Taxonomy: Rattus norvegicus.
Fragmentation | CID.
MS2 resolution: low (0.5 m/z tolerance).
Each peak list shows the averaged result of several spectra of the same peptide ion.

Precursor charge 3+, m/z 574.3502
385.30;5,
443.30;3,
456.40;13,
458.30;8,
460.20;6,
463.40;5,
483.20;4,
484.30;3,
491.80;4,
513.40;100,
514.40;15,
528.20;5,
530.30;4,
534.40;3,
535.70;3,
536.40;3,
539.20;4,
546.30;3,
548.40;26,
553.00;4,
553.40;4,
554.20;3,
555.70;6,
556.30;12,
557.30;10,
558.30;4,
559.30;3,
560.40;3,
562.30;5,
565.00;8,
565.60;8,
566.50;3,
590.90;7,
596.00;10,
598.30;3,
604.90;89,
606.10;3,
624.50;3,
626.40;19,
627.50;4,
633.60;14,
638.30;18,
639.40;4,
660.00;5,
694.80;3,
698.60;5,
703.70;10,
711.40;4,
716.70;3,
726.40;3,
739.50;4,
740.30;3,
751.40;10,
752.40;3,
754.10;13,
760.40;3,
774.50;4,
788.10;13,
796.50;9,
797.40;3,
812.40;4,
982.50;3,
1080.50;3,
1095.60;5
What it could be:
1. TIDKPAWLGLLGPVIK (0.99)
Intensity explained: 61% | Stretches of unproven order: T1-I2, D3-K4, P5-W7, P13-I15
Fragment ions: 513.40 -> y5+ | 604.90 -> b11++ | 548.40 -> y10++ or b10++ | 626.40 -> b6+ or y6+ | 514.40 -> y5+ isotope | 633.60 -> b12++ | 456.40 -> y4+ | 754.10 -> y14++ | 788.10 -> b15++ | 596.00 -> b11-H2O++ | 796.50 -> y8+ | 458.30 -> b4+ | 463.40 -> b8++ | 812.40 -> b7+ | 739.50 -> y7+ | 491.80 -> b9++ | 982.50 -> b9+ | 797.40 -> y8+ isotope